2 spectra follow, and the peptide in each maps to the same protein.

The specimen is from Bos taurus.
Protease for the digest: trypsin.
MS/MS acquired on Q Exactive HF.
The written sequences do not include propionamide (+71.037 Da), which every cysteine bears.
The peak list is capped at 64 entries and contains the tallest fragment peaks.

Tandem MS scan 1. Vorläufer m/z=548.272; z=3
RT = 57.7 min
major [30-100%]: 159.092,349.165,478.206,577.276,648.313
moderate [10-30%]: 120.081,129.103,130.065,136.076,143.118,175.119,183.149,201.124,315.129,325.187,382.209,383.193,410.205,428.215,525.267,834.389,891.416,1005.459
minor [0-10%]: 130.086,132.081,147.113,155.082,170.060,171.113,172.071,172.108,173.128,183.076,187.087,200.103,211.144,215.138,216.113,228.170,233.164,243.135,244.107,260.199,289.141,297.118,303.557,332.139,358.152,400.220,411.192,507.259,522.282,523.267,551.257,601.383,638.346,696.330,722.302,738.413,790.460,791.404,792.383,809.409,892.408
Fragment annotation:
143.118	internal-AV-CO
159.092	Imm-W
171.113	internal-AV
172.071	internal-NG
172.108	a2
175.119	y1
183.076	b2-NH3
183.149	internal-IP-CO
200.103	b2
211.144	internal-IP
216.113	internal-GW-CO
244.107	internal-GW
289.141	y4++
297.118	b3-H2O
315.129	b3
325.187	internal-PIN
332.139	y2-NH3
349.165	y2
358.152	internal-NGW
382.209	internal-PING
400.220	a4
410.205	b4-H2O
411.192	b4-NH3
428.215	b4
478.206	y3
507.259	b5-H2O
525.267	b5
551.257	y9-NH3++
577.276	y4
638.346	b6
648.313	y5
791.404	b8-H2O
792.383	b8-NH3
809.409	b8
834.389	y6
891.416	y7
1005.459	y8
Call: QADIPINGWAVECR, probability 99%

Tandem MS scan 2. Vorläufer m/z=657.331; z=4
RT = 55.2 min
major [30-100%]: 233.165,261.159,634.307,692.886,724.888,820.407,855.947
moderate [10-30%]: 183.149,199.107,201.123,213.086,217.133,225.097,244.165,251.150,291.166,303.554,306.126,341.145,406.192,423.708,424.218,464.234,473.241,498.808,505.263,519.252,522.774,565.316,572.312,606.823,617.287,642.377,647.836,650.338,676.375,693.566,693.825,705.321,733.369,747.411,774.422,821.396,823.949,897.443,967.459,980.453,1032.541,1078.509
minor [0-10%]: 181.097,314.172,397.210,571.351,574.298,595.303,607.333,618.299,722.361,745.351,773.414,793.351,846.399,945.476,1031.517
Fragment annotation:
251.150	b2
291.166	y3
406.192	y4
423.708	b7++
464.234	b8-H2O++
473.241	b8++
505.263	y5
522.774	b9++
572.312	b10++
606.823	b11-H2O++
617.287	y6-NH3
634.307	y6
650.338	b12-H2O++
722.361	b14-H2O++
733.369	y7
745.351	b6
820.407	y8
846.399	b7
945.476	b8
967.459	y9
Call: LHDEIHTVVVSSSGPTFSVEVDGSK, probability 99%

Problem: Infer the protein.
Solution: Propionyl-CoA carboxylase alpha chain, mitochondrial (PCCA, A0A3Q1LYL5).

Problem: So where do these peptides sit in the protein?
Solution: QADIPINGWAVECR (386-399), LHDEIHTVVVSSSGPTFSVEVDGSK (567-591).

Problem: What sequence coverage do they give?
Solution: covered=39; length=750 residues; coverage=5%